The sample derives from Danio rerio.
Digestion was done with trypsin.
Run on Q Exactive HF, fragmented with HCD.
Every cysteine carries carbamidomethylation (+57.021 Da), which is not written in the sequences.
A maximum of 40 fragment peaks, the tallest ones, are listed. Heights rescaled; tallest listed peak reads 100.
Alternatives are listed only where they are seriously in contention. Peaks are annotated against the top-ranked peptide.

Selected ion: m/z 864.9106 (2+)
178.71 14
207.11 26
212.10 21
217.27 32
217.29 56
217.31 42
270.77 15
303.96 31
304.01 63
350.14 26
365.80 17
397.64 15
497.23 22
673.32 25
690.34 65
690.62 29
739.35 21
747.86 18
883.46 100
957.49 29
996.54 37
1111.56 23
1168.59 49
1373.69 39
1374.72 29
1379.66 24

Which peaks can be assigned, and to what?
a2 = 207.11, int(PN) = 212.10, b3 = 350.14, int(PNGDL) = 497.23, y5 = 673.32, y12^2 = 690.34, y13-NH3^2 = 739.35, y13^2 = 747.86, y7 = 883.46, y8 = 996.54, y9 = 1111.56, y10 = 1168.59, y12 = 1379.66

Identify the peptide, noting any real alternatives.
* YADPNGDLPIESFYK: very strong, 99%

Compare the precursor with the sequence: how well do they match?
Calculated m/z 864.9094 implies an error of +1.4 ppm.

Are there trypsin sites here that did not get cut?
There are none.